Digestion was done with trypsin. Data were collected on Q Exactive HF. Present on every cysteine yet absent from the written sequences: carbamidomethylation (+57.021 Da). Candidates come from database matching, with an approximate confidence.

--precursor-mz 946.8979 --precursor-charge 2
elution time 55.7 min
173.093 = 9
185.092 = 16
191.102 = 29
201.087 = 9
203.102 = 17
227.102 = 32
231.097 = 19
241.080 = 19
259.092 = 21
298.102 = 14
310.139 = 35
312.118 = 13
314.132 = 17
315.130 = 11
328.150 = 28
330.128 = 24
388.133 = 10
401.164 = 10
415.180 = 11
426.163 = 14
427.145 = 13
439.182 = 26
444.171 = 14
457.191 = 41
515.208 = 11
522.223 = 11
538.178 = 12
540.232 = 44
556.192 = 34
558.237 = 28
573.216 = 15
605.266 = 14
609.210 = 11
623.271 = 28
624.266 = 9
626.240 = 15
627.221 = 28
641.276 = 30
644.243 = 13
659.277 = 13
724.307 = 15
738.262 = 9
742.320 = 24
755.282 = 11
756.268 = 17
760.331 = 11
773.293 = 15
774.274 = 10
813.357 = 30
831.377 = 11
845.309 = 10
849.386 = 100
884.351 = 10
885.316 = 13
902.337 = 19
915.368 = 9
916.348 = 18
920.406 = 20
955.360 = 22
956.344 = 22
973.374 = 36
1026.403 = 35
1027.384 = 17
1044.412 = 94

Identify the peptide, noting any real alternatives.
QGEEEAEEAAPETETTTA, probability 99%

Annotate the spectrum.
y8 (849.386), b10 (1044.412), internal-PETE (457.191), b9 (973.374), b10-H2O (1026.403), internal-PET-H2O (310.139), b5-NH3 (556.192), internal-PE (227.102), y2 (191.102), internal-PET (328.150), b6-NH3 (627.221), internal-PETET (558.237), internal-EEA (330.128), b9-NH3 (956.344), b9-H2O (955.360), internal-EE (259.092), y9 (920.406), internal-ET (231.097), b8 (902.337), internal-EE-H2O (241.080), b10-NH3 (1027.384), b7-NH3 (756.268), internal-TT (203.102), internal-TT-H2O (185.092), b7 (773.293), b6-H2O (626.240), b5 (573.216), b4 (444.171), b4-H2O (426.163), b3-NH3 (298.102), b4-NH3 (427.145), b8-NH3 (885.316), internal-EEA-H2O (312.118), b6 (644.243), b3 (315.130), b7-H2O (755.282), y8-H2O (831.377), internal-EEE (388.133), internal-AEEA (401.164), internal-EA (201.087), y2-H2O (173.093)

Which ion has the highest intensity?
The peak at m/z 849.386 is y8: the last 8 residues (PETETTTA), charge 1+.

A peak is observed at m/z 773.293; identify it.
The ion b7 gives the peak at m/z 773.293; it corresponds to the first 7 residues (QGEEEAE), charge 1+.

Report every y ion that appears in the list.
y2, y8 and y9.